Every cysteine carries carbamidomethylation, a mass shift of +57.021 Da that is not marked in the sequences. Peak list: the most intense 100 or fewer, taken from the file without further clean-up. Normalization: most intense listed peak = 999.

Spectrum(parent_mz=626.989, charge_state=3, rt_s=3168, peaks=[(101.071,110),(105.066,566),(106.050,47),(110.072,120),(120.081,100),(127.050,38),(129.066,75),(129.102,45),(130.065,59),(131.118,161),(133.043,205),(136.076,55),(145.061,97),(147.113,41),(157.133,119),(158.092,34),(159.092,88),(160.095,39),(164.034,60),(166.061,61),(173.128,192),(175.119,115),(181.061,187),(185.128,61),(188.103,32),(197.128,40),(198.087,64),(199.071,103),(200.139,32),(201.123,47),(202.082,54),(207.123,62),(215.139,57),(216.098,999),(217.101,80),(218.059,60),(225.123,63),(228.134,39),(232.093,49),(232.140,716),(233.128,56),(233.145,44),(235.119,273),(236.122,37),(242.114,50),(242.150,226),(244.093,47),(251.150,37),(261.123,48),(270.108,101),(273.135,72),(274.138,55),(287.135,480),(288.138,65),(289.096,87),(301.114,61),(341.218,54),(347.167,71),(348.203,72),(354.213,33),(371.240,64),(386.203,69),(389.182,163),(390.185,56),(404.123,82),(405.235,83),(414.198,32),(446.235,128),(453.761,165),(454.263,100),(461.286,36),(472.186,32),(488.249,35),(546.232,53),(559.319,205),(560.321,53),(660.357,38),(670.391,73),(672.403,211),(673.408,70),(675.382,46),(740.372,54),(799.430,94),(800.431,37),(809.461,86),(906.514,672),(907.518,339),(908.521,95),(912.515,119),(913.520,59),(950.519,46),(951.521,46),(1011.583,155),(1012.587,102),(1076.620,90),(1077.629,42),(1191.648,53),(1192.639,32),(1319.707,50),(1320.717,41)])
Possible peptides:
1. SQALCGADGLPHLIVDGR	very high, 99%
Molecular formula: C79H131N25O26S | Bond coverage: 14 of 17 | Protein: Photosystem I reaction center subunit III (psaF, P31083) | Position in protein: 57-74 | Measured neutral mass: 1877.945 Da
Peak assignments: [(101.071, "Q immonium"), (110.072, "H immonium"), (129.066, "int GA"), (133.043, "C(cam) immonium"), (157.133, "int AL-CO"), (158.092, "y1-NH3"), (175.119, "y1"), (185.128, "int AL"), (188.103, "a2"), (198.087, "b2-H2O"), (199.071, "b2-NH3"), (207.123, "int PH-CO"), (216.098, "b2"), (217.101, "b2 isotope"), (218.059, "int CG"), (232.140, "y2"), (233.145, "y2 isotope"), (235.119, "int PH"), (236.122, "int PH isotope"), (244.093, "int GAD"), (251.150, "int HL"), (270.108, "b3-NH3"), (287.135, "b3"), (288.138, "b3 isotope"), (289.096, "int CGA"), (301.114, "int GADG"), (347.167, "y3"), (348.203, "int LPH"), (404.123, "int CGAD"), (405.235, "y7^2+"), (446.235, "y4"), (453.761, "y8^2+"), (454.263, "y8^2+ isotope"), (461.286, "int LPHL"), (559.319, "y5"), (560.321, "y5 isotope"), (660.357, "y13^2+"), (672.403, "y6"), (673.408, "y6 isotope"), (675.382, "int PHLIVD"), (740.372, "y14^2+"), (809.461, "y7"), (906.514, "y8"), (907.518, "y8 isotope"), (908.521, "y8 2nd isotope"), (1076.620, "y10"), (1077.629, "y10 isotope"), (1191.648, "y11"), (1319.707, "y13"), (1320.717, "y13 isotope")]

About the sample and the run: Biological source: Synechococcus elongatus PCC 7942 = FACHB-805. Sample conditions: strain: PCC 7942; material: isolated thylakoid membranes; genotype: wild type; medium: BG11; treatment: growth light (40 µmol photons m-2 s-1); time: 14 days. Digest: trypsin. The peptides were measured on Q Exactive.